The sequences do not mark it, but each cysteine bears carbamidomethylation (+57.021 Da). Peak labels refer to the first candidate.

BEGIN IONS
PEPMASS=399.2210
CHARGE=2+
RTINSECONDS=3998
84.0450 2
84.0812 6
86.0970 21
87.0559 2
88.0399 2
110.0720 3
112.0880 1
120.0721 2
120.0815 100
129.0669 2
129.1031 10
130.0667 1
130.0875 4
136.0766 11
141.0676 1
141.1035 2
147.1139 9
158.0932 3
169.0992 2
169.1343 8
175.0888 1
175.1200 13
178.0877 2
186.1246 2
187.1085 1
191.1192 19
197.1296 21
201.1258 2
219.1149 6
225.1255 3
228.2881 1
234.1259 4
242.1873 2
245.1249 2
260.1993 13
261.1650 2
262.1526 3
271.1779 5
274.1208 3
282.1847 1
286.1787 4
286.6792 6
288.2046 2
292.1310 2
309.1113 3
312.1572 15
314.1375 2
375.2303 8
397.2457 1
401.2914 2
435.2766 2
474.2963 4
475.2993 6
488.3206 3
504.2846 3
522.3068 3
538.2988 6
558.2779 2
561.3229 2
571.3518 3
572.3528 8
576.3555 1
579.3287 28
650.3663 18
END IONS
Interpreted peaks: 120.0815 [imm. F]; 579.3287 [y5]; 86.0970 [imm. L/I]; 191.1192 [a2]; 650.3663 [y6]; 175.1200 [y1]; 219.1149 [b2]; 271.1779 [y2-NH3]; 274.1208 [int(GSF-H2O)]; 522.3068 [y4]; 158.0932 [y1-NH3]; 435.2766 [y3]; 288.2046 [y2]; 561.3229 [y5-H2O]; 292.1310 [int(GSF)]; 129.0669 [int(AG)]; 112.0880 [imm. R-NH3]
Candidate peptides: {"FAGSFLR": "firm, 99%"}
Elemental formula: C38H56N10O9
Explained intensity: 53%
Cleavages seen: 6 of 6
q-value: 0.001
Measured neutral mass: 796.427 Da
Residues whose order the peaks leave open: none

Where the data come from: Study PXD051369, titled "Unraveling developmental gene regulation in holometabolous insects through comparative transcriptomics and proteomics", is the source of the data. Organism of origin: Bombyx mori. Experimental condition: material: whole animal; time: egg, freshly laid (white); stage: egg. Proteins were subjected to digestion with trypsin. Instrument and fragmentation method: Orbitrap Exploris 480, HCD.